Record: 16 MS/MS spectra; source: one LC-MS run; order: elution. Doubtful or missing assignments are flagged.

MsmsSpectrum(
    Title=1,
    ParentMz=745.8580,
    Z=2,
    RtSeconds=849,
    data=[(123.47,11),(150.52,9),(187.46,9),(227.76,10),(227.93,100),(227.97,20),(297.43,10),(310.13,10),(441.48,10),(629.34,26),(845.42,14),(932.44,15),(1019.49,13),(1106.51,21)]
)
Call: LAAESSSSQ[+0.9840]PTQQR [strong]
Mods: deamidation on Q9
Error: +0.4 ppm
Share of listed intensity explained: 32%
Order not fixed by the main ion series: L1-E4, S8-Q9, P10-R14
What each peak is:
629.34 → y5
845.42 → y7
932.44 → y8
1019.49 → y9
1106.51 → y10

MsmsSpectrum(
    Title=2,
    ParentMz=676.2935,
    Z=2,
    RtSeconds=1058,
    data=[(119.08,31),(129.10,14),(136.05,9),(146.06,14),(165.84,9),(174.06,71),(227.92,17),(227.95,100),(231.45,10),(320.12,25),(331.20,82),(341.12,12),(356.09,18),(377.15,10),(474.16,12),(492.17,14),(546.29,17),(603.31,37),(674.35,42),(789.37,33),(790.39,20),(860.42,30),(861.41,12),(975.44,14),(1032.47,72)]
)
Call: TW[+31.9898]GDADAGGGTPSK [strong]
Mods: dioxidation on W2
Error: +2.7 ppm
Share of listed intensity explained: 56%
Order not fixed by the main ion series: T1-W2, G9-T11, P12-K14
What each peak is:
129.10 → y1-H2O
320.12 → b2
331.20 → y3
377.15 → b3
474.16 → b4-H2O
492.17 → b4
546.29 → y6
603.31 → y7
674.35 → y8
789.37 → y9
860.42 → y10
975.44 → y11
1032.47 → y12

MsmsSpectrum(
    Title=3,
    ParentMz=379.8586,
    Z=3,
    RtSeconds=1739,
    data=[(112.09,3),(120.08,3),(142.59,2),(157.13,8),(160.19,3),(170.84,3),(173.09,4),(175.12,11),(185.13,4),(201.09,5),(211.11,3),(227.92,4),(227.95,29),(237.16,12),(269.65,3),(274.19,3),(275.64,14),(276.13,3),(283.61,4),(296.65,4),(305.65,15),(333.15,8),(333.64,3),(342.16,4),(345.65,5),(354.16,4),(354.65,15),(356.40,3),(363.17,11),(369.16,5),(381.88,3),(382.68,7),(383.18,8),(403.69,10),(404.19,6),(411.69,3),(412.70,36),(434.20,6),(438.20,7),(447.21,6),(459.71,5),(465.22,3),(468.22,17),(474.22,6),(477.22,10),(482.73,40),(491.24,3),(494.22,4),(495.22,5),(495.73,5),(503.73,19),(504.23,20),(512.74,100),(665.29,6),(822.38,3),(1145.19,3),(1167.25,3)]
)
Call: IAEVDAQVVR and a calcium ion in place of two protons (+37.947 Da), position not fixed by the fragments [strong]
What each peak is:
112.09 → immonium R-NH3
157.13 → a2
173.09 → int AE-CO
175.12 → y1
185.13 → b2
201.09 → int AE
274.19 → y2
342.16 → y9³⁺
354.16 → y6-H2O²⁺
354.65 → y6-NH3²⁺
363.17 → y6²⁺
403.69 → y7-H2O²⁺
404.19 → y7-NH3²⁺
412.70 → y7²⁺
468.22 → y8-H2O²⁺
477.22 → y8²⁺
503.73 → y9-H2O²⁺
504.23 → y9-NH3²⁺
512.74 → y9²⁺

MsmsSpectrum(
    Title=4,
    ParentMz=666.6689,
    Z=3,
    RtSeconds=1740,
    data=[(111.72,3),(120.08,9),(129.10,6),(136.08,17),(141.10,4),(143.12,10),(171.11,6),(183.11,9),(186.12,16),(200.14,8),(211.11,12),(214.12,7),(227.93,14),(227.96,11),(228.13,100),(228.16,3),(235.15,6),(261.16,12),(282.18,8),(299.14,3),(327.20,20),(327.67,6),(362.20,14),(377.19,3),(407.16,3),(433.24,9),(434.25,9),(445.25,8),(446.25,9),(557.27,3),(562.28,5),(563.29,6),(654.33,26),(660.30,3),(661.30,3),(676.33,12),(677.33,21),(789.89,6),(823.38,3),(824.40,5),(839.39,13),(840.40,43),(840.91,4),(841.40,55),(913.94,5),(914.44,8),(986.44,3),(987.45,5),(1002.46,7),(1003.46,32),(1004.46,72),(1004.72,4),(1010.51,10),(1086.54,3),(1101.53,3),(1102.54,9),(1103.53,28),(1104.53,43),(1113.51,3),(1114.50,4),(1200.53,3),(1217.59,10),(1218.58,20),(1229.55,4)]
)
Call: AVFTGYYGKGEAVPTHGSR at M+1 [weak]
What each peak is:
120.08 → immonium F
136.08 → immonium Y
143.12 → a2
171.11 → b2
327.67 → y6²⁺
654.33 → y6
789.89 → y15²⁺
841.40 → b8-H2O
913.94 → y17²⁺
1010.51 → y10

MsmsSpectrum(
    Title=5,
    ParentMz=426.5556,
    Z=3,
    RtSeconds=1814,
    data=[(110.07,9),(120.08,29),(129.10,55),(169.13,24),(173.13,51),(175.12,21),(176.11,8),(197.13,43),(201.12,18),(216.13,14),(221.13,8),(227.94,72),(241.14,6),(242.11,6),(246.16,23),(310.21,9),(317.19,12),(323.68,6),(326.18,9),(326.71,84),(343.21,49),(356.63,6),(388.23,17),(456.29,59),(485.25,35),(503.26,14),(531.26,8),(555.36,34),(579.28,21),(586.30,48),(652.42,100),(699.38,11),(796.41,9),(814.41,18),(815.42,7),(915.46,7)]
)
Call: SKFTDLT[-18.0106]DAAAR [moderate] / SKFTDLTD[-18.0106]AAAR [very weak]
The fragments leave the site open.
What each peak is for the first candidate:
120.08 → immonium F
175.12 → y1
216.13 → b2
246.16 → y2
317.19 → y3
388.23 → y4
485.25 → y5-H2O
503.26 → y5
579.28 → b5
586.30 → y6
699.38 → y7
796.41 → y8-H2O
814.41 → y8
915.46 → y9

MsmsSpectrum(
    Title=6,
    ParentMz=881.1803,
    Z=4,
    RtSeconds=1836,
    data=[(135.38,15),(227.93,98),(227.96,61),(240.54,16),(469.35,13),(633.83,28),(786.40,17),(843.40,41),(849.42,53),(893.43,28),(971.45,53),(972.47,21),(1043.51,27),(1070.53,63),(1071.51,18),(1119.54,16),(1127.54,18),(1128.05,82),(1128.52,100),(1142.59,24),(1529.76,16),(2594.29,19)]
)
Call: RGTVEGSVQEVQEEKEPEAGNPVVQEESSVHR at M+2 [moderate] / RGTVEGSVQEVQEEKEPEAGN[+0.9840]PVVQEESSVHR at M+1 [very weak]
Either deamidation, or the instrument picked a heavier isotope.
What each peak is for the first candidate:
633.83 → y11²⁺
843.40 → y7
893.43 → b16²⁺
971.45 → y8
1043.51 → b10
1070.53 → y9
1127.54 → b21²⁺
1128.05 → b21²⁺ M+1
1142.59 → b11

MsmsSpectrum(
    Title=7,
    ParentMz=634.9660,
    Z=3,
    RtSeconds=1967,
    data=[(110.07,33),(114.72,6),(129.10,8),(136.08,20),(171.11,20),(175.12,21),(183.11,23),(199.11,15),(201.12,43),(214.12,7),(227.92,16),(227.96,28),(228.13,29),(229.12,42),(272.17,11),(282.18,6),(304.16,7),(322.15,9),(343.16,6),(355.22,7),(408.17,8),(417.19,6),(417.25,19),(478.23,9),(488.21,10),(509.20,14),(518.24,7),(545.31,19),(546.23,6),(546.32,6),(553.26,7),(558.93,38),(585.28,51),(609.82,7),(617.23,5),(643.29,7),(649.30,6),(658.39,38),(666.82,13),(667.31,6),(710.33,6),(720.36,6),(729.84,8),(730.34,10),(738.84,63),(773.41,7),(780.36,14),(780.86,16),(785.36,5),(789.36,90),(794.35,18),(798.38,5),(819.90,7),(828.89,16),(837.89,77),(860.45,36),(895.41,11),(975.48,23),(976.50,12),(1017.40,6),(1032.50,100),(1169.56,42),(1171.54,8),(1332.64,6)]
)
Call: IDPTGSYHGDSDLQLER [very strong]
Mods: none
Error: +0.3 ppm
Share of listed intensity explained: 74%
Peptide ends: one end was not made by the enzyme
Order not fixed by the main ion series: none
What each peak is:
110.07 → immonium H
136.08 → immonium Y
171.11 → int PT-CO
175.12 → y1
199.11 → int PT
201.12 → a2
229.12 → b2
304.16 → y2
343.16 → int PTGS
417.25 → y3
545.31 → y4
553.26 → b6-H2O
558.93 → y15³⁺
585.28 → y10²⁺
643.29 → int PTGSYH
658.39 → y5
666.82 → y11²⁺
710.33 → y12²⁺
729.84 → y13-H2O²⁺
730.34 → y13-NH3²⁺
738.84 → y13²⁺
773.41 → y6
780.36 → y14-H2O²⁺
780.86 → y14-NH3²⁺
789.36 → y14²⁺
828.89 → y15-H2O²⁺
837.89 → y15²⁺
860.45 → y7
895.41 → y16²⁺
975.48 → y8
1032.50 → y9
1169.56 → y10

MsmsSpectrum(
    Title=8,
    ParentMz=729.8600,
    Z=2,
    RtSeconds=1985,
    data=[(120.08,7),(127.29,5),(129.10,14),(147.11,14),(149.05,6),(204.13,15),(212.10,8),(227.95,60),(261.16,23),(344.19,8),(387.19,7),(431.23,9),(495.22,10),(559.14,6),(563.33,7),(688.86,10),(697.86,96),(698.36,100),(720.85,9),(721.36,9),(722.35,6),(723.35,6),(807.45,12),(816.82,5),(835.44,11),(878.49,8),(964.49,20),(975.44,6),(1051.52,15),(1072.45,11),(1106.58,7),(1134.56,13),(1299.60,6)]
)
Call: FLREW[+3.9949]VESM[+15.9949]GGK [moderate]
What each peak is:
120.08 → immonium F
129.10 → y1-H2O
147.11 → y1
204.13 → y2
261.16 → b2
344.19 → y4-CH4SO
431.23 → y5-CH4SO
495.22 → y5
697.86 → prec-CH4SO²⁺
698.36 → prec-CH4SO²⁺ M+1
720.85 → prec-H2O²⁺
721.36 → prec-H2O²⁺ M+1
807.45 → a6
835.44 → b6
964.49 → b7
1051.52 → b8
1134.56 → b9-CH4SO

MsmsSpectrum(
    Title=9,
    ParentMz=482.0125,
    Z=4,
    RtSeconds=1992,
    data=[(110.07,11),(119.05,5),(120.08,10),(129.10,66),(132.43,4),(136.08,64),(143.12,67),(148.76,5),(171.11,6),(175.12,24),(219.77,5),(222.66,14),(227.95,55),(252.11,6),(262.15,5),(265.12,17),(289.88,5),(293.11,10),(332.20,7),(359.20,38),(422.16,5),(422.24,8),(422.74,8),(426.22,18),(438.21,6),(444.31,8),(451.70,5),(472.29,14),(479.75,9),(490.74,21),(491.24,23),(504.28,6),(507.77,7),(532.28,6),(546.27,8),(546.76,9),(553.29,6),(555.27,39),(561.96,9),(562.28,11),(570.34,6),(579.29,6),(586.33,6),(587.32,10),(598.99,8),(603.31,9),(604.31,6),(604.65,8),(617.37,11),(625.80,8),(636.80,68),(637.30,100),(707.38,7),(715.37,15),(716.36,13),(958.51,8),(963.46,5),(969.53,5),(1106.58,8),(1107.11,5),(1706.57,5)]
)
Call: IKVDNHLFN[+0.9840]KENLPSR [weak] / IKVDNHLFNKEN[+0.9840]LPSR [weak]
The fragments leave the site open.
What each peak is for the first candidate:
110.07 → immonium H
120.08 → immonium F
175.12 → y1
262.15 → y2
359.20 → y3
422.24 → y7²⁺
422.74 → y7²⁺ M+1
472.29 → y4
479.75 → y8²⁺
553.29 → y9²⁺
561.96 → y14³⁺
586.33 → y5
604.65 → y15³⁺
707.38 → b6
715.37 → y6
958.51 → y8

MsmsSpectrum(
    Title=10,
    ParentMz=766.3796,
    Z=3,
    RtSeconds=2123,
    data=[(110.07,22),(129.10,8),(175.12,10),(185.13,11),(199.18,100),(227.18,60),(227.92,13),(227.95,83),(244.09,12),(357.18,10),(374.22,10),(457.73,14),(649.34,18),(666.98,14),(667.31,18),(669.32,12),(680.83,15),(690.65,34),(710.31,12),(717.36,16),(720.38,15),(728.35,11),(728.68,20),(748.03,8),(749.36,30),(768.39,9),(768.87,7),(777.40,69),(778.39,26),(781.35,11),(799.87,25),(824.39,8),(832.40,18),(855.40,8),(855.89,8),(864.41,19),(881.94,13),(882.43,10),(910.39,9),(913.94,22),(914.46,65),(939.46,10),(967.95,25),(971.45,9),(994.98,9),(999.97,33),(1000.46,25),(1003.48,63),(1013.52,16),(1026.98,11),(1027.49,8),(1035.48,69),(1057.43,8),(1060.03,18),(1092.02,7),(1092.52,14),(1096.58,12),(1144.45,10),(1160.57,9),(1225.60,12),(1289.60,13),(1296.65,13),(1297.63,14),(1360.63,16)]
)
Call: ILAGDVETHAEM[+15.9949]VHGAFQAQR at M+1 [very strong]
Mods: oxidation on M12
Share of listed intensity explained: 73%
Order not fixed by the main ion series: F17-Q18, A19-Q20
What each peak is:
110.07 → immonium H
175.12 → y1
185.13 → int LA
199.18 → a2
227.18 → b2
244.09 → int AGD
357.18 → int LAGD
374.22 → y3
457.73 → y8²⁺
649.34 → y5
666.98 → y18³⁺
680.83 → y12²⁺
690.65 → y19³⁺
717.36 → y13-CH4SO²⁺
720.38 → y6
728.35 → y20³⁺
728.68 → y20³⁺ M+1
749.36 → y13²⁺
777.40 → y7
799.87 → y14²⁺
824.39 → b16²⁺
832.40 → y15-CH4SO²⁺
855.40 → y15-H2O²⁺
855.89 → y15-NH3²⁺
864.41 → y15²⁺
881.94 → y16-CH4SO²⁺
913.94 → y16²⁺
914.46 → y8
971.45 → y17²⁺
999.97 → y18²⁺
1003.48 → y19-CH4SO²⁺
1013.52 → y9
1026.98 → y19-NH3²⁺
1035.48 → y19²⁺
1092.02 → y20²⁺
1092.52 → y20²⁺ M+1
1160.57 → y10
1225.60 → y11-CH4SO
1289.60 → y11
1296.65 → y12-CH4SO
1360.63 → y12

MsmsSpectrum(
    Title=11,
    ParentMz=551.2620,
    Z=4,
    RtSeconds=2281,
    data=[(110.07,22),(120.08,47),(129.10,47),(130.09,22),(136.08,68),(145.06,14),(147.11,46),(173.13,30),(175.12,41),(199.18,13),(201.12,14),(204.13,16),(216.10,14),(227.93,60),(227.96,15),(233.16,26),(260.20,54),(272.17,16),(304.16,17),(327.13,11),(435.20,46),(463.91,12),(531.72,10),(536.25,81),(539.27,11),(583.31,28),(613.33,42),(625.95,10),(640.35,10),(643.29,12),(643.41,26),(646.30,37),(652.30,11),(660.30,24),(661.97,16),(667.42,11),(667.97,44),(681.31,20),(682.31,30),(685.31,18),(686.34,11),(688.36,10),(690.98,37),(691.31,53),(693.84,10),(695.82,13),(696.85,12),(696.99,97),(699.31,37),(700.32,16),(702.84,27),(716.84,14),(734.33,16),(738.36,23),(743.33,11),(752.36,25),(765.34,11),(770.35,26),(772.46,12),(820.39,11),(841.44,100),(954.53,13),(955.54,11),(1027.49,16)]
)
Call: ISGASEKDIVHSGLAYTMER, carrying a calcium ion in place of two protons (+37.947 Da) at an undetermined site [strong]
What each peak is:
110.07 → immonium H
136.08 → immonium Y
173.13 → a2
175.12 → y1
201.12 → b2
216.10 → int SGA
304.16 → y2
435.20 → y3
536.25 → y4
660.30 → b13²⁺
667.97 → y18³⁺
681.31 → y5-H2O
696.99 → y19³⁺
699.31 → y5
716.84 → b14²⁺
752.36 → b15²⁺
765.34 → y13²⁺
770.35 → y6
820.39 → y14-H2O²⁺
1027.49 → y9

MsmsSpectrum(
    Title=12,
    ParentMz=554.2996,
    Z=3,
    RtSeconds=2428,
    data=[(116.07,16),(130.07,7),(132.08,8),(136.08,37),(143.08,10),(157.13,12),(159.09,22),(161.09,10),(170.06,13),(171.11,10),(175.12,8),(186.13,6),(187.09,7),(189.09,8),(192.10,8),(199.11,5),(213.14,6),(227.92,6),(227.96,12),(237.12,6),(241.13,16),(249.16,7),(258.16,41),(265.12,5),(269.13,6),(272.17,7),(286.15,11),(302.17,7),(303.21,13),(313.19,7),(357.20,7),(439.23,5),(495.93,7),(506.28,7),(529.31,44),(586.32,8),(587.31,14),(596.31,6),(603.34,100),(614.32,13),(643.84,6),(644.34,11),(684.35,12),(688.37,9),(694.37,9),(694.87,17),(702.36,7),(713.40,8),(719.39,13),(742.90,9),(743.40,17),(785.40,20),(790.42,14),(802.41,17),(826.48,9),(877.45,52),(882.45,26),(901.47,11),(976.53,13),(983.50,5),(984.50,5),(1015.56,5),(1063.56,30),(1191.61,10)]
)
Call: WVAIQSVSAW[+3.9949]PEKR [strong]
Mods: oxidation to kynurenine on W10
Error: +2.2 ppm
Share of listed intensity explained: 39%
Order not fixed by the main ion series: W1-V2, P11-E12
What each peak is:
159.09 → immonium W
175.12 → y1
258.16 → a2
286.15 → b2
303.21 → y2
313.19 → int AIQ
357.20 → b3
439.23 → y7²⁺
529.31 → y4
587.31 → y10-H2O²⁺
596.31 → y10²⁺
643.84 → y11-H2O²⁺
644.34 → y11-NH3²⁺
688.37 → y12²⁺
702.36 → y5-NH3
719.39 → y5
790.42 → y6
877.45 → y7
976.53 → y8
1063.56 → y9
1191.61 → y10

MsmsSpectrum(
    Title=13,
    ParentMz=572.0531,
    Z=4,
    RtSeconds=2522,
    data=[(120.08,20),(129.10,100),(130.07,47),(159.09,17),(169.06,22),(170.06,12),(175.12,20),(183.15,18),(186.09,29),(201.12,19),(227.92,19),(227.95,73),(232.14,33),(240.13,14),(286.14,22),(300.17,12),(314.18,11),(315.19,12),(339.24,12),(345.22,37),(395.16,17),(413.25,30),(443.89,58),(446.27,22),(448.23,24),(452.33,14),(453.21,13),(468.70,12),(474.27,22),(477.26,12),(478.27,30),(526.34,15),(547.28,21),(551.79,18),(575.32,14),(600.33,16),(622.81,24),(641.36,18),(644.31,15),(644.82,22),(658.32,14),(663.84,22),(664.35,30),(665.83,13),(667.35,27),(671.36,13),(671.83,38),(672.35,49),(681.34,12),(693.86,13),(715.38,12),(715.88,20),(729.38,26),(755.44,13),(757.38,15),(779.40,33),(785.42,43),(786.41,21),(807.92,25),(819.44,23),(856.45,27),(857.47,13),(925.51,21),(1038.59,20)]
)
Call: unidentified

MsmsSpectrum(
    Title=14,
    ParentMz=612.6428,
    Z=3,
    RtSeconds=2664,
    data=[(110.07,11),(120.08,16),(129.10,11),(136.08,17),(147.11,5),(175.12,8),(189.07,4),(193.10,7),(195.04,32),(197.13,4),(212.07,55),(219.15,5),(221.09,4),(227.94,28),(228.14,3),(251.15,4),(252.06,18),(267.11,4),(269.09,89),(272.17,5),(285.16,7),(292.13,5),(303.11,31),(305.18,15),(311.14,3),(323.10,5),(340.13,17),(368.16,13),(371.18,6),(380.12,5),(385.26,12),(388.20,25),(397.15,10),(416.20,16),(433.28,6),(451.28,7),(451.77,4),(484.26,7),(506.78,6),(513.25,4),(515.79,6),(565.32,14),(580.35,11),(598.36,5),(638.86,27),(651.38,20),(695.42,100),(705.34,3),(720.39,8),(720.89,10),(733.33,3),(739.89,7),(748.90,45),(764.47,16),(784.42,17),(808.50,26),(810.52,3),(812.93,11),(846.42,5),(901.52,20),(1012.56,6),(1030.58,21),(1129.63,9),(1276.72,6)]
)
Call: N[-17.0265]NGAGYFVEHLAFKGTK [very weak] / NN[-17.0265]GAGYFVEHLAFKGTK [very weak]
The fragments leave the site open.
What each peak is for the first candidate:
110.07 → immonium H
120.08 → immonium F
129.10 → y1-H2O
136.08 → immonium Y
147.11 → y1
193.10 → int GY-CO
195.04 → b2-NH3
212.07 → b2
221.09 → int GY
251.15 → int HL
252.06 → b3-NH3
267.11 → int EH
269.09 → b3
292.13 → int AGY
305.18 → y3
311.14 → int YF
323.10 → b4-NH3
340.13 → b4
368.16 → int GYF
380.12 → b5-NH3
397.15 → b5
433.28 → y4
506.78 → y9-H2O²⁺
515.79 → y9²⁺
565.32 → y10²⁺
580.35 → y5
638.86 → y11²⁺
651.38 → y6
720.39 → y12²⁺
720.89 → y12²⁺ M+1
739.89 → y13-H2O²⁺
748.90 → y13²⁺
764.47 → y7
784.42 → y14²⁺
812.93 → y15²⁺
901.52 → y8
1012.56 → y9-H2O
1030.58 → y9
1129.63 → y10
1276.72 → y11

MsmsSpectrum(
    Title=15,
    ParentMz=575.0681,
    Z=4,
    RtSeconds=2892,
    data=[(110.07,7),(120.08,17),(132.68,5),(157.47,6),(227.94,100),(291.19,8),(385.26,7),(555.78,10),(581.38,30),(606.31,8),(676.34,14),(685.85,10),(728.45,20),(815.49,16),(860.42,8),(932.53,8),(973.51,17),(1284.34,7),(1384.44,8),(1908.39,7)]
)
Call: LGAAERDFIHTASLSFLT[-18.0106]PLR [weak]
What each peak is:
110.07 → immonium H
120.08 → immonium F
291.19 → y5²⁺
385.26 → y3
555.78 → b10²⁺
581.38 → y5
606.31 → b11²⁺
676.34 → b13-H2O²⁺
728.45 → y6
815.49 → y7
860.42 → b8
973.51 → b9

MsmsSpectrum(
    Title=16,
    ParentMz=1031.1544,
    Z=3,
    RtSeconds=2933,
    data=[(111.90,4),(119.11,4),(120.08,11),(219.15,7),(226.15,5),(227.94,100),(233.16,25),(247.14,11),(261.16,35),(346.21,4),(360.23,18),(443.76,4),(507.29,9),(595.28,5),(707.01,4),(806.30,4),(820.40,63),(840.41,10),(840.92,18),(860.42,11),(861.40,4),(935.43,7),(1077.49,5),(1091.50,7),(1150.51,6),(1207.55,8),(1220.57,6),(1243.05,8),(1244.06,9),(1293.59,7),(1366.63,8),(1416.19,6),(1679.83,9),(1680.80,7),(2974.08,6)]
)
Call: FLVFVANFDENDPKSFEGVDPQTTSMR at M+1 [moderate] / FLVFVAN[+0.9840]FDENDPKSFEGVDPQTTSMR [very weak]
Either deamidation, or the instrument picked a heavier isotope.
What each peak is for the first candidate:
120.08 → immonium F
219.15 → int VF-CO
226.15 → int PK
233.16 → a2
247.14 → int VF
261.16 → b2
360.23 → b3
507.29 → b4
595.28 → y5
820.40 → y7
840.41 → y15²⁺
935.43 → y8
1091.50 → y10
1150.51 → y20²⁺
1207.55 → y21²⁺
1220.57 → y11
1243.05 → y22²⁺
1679.83 → y15

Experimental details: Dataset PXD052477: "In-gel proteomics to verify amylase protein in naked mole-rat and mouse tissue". Species in the dataset: Mus musculus and Heterocephalus glaber. The sample: extract: in-gel tryptic digest. Protein digestion was performed with trypsin. Data were collected with HCD fragmentation on Orbitrap Exploris 480.